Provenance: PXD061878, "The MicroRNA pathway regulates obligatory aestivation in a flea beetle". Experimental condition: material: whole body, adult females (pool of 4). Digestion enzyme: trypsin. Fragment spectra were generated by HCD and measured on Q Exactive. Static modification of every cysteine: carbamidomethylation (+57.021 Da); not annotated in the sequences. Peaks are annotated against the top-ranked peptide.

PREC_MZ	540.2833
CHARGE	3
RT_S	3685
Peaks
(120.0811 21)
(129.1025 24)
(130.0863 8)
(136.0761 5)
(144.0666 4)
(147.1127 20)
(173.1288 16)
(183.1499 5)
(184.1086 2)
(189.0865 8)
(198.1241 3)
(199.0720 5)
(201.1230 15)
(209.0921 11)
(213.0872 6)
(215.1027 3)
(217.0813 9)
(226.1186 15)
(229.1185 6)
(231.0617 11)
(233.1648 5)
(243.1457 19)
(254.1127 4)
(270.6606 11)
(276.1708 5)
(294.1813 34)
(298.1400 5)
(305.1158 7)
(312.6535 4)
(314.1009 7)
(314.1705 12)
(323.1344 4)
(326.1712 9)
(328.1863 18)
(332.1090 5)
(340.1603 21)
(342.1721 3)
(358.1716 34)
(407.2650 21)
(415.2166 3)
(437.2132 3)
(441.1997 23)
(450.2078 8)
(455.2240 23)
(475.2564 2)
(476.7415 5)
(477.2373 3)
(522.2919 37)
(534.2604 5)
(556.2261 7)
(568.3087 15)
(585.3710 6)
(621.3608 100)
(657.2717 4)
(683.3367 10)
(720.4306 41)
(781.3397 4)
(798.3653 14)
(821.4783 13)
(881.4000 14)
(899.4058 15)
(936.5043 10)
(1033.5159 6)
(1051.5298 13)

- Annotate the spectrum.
  y1 147.1127; y2 294.1813; y3 407.2650; y4 522.2919; y5 621.3608; y6 720.4306; y7 821.4783; y8 936.5043; y9 1051.5298; b2 243.1457; b3 358.1716; b4 455.2240; b5 568.3087; b6 683.3367; b6^2 342.1721; b7 798.3653; b8 899.4058; b8^2 450.2078; y1-H2O 129.1025; y1-NH3 130.0863; y2-H2O 276.1708; y9-H2O 1033.5159; b2-NH3 226.1186; b3-H2O 340.1603; b4-H2O 437.2132; b7-NH3 781.3397; b8-H2O 881.4000; b8-H2O^2 441.1997; TV-CO internal 173.1288; DT-CO internal 189.0865; DT-H2O internal 199.0720; TV internal 201.1230; DP internal 213.0872; VD internal 215.1027; DT internal 217.0813; LN[+0.9840] internal 229.1185; N[+0.9840]D internal 231.0617; N[+0.9840]DT-H2O internal 314.1009; VVD internal 314.1705; DPL internal 326.1712; VDL internal 328.1863; N[+0.9840]DT internal 332.1090; DTVV internal 415.2166; VDLF internal 475.2564; imm F 120.0811

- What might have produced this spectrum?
  #1 NKDPLN[+0.9840]DTVVDLFK, probability 0.99

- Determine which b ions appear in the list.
  b2, b3, b4, b5, b6, b7 and b8.